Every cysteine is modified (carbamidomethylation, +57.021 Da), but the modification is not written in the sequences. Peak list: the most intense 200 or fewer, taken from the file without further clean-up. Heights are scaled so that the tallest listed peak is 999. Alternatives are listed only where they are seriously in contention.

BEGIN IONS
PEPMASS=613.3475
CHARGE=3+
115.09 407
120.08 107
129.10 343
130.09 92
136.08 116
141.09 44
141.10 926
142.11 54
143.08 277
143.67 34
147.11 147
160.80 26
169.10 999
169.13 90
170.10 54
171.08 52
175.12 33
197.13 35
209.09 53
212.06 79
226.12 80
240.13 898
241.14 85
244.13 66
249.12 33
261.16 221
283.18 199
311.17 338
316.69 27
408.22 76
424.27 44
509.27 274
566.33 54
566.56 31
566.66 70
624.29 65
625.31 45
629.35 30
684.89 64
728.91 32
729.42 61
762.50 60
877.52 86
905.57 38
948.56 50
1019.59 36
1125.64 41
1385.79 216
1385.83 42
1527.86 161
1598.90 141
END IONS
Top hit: AAPAAAPVARPLKDTFNK (confident)
Modified residues: none | Theoretical neutral mass: 1837.0210 Da | Intensity explained: 84% | Bonds covered: 10 of 17 | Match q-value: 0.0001 | From protein: DNA-binding protein (H16_B1248, Q0K1T6) | Residues: 40-57 | Protein's organism: Cupriavidus necator | Measured neutral mass: 1837.021 Da | Residues whose order the peaks leave open: P7-K13
What each peak is: 115.09 -> a2, 120.08 -> F immonium, 129.10 -> y1-H2O, 130.09 -> y1-NH3, 141.10 -> internal AP-CO, 142.11 -> internal AP-CO M+1, 143.08 -> b2, 147.11 -> y1, 169.10 -> internal AP, 169.13 -> internal PV-CO, 170.10 -> internal AP M+1, 197.13 -> internal PV, 240.13 -> b3, 241.14 -> b3 M+1, 244.13 -> y2-NH3, 249.12 -> internal TF, 261.16 -> y2, 283.18 -> a4, 311.17 -> b4, 408.22 -> y3, 424.27 -> internal PVAR, 509.27 -> y4, 624.29 -> y5, 684.89 -> y12-NH3 2+, 728.91 -> y13 2+, 1385.79 -> y12, 1527.86 -> y14, 1598.90 -> y15

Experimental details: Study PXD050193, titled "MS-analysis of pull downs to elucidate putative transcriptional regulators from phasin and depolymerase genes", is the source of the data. Origin (species): Cupriavidus necator H16. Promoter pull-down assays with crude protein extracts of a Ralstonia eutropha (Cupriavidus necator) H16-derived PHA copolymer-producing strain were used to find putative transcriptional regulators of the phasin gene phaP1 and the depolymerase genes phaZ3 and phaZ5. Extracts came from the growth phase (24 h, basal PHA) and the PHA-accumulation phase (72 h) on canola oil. Recorded for this sample: strain: Re2058/pCB113 (derived from H16); material: promoter pull-down eluate from crude protein extract; medium: mineral salts medium with canola oil and urea; treatment: promoter DNA pull-down. Cleaved with trypsin. MS instrument: Q Exactive HF. Fragment peaks have been charge-reduced to 1+ wherever their charge could be determined.